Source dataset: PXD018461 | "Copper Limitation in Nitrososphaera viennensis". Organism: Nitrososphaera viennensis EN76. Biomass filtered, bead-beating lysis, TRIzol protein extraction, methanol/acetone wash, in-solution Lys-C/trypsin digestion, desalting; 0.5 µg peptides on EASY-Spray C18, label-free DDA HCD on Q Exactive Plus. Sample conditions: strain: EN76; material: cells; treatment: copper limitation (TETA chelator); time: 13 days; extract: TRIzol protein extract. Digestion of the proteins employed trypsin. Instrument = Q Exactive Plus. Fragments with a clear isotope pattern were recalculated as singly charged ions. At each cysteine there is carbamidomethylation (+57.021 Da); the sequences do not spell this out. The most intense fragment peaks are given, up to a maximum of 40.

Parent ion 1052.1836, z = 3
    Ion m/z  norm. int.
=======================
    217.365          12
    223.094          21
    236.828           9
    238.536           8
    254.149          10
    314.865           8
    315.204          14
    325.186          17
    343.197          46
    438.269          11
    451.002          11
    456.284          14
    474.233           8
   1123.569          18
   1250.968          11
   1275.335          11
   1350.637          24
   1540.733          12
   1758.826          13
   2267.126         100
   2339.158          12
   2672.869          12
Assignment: IGTAIMEGDPAAGIVAFCEKGGFDLIAMGSR
Posterior probability: 60%
Peak labels: b3-18 254.149 | a4 315.204 | b4-18 325.186 | b4 343.197 | b5-18 438.269 | b5 456.284 | y11 1123.569 | y14 1540.733 | y16 1758.826 | y22 2267.126